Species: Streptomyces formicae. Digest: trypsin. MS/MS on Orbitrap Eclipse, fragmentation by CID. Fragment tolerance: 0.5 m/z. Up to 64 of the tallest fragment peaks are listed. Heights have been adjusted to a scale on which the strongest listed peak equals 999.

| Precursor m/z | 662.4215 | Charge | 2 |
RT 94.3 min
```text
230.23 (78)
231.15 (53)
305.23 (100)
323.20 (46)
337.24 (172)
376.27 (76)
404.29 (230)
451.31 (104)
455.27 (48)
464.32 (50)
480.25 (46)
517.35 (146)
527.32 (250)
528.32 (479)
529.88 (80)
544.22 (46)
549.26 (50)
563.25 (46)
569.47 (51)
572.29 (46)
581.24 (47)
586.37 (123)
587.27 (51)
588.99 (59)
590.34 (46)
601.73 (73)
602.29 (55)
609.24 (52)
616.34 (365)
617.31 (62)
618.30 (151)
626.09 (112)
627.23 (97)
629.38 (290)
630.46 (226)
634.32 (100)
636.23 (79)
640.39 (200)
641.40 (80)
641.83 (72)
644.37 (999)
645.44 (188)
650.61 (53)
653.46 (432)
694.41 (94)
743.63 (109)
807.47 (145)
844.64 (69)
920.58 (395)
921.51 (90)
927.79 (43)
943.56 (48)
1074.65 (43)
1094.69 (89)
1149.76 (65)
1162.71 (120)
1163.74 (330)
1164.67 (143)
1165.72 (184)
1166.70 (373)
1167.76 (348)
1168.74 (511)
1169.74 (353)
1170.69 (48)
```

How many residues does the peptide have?
The peptide has 9 residues.

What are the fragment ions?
{"y4": 480.25, "y5 +T": 581.24, "y6 +L": 694.41, "y7 +I": 807.47, "y8 +L": 920.58, "b1 +(+304.21)-V": 404.29, "b2 +L": 517.35, "b3 +I": 630.46, "b4 +L": 743.63, "b5 +T": 844.64, "b8 +TFG": 1149.76, "y5-H2O": 563.25, "b7-H2O": 1074.65, "a1": 376.27, "precursor-H2O 2+": 653.46, "y8 isotope": 921.51}

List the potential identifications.
(+304.21)-VLILTTFGR - 99%

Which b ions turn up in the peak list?
b1, b2, b3, b4, b5 and b8.

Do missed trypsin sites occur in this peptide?
There are none.

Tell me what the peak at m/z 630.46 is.
m/z 630.46, ion b3, the first 3 residues (VLI), charge 1+.

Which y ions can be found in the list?
y4, y5, y6, y7 and y8.